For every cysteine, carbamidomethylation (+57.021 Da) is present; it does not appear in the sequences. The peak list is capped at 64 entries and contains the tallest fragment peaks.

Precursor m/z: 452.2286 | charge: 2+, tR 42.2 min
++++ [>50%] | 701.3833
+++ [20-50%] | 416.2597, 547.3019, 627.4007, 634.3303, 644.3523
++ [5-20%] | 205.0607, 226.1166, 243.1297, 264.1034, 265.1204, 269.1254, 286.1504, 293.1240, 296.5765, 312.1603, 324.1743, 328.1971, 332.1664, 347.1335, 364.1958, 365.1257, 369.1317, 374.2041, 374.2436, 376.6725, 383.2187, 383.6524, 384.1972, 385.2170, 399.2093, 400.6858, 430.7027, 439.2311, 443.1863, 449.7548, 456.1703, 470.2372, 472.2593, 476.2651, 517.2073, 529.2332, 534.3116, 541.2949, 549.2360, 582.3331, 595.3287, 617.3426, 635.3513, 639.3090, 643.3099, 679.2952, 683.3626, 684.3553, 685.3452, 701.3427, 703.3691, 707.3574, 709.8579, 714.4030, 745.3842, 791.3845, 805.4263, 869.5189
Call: AMGPMIQR
ID confidence: 99%
Calculated mass: 902.4466 Da
Mass error: -4.4 ppm
Explained intensity: 29%
Bonds covered: 4 of 7
From protein: Mitochondrial protein import protein mas5 (mas5, O74752)
Taxon: Schizosaccharomyces pombe
Observed mass: 902.443 Da
Order not fixed by the main ion series: A1-M2, I6-R8
Ion assignments: 286.15 = y2-NH3 | 399.21 = internal GPMI | 416.26 = y3 | 547.30 = y4 | 644.35 = y5 | 684.36 = y6-NH3 | 701.38 = y6

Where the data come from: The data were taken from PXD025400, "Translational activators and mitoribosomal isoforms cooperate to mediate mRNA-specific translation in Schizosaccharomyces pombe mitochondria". Sample origin: Schizosaccharomyces pombe 927. Sample details: material: mitochondria; extract: anti-cMyc immunoprecipitate. Cleaved with trypsin. Mass spectrometer: timsTOF Pro.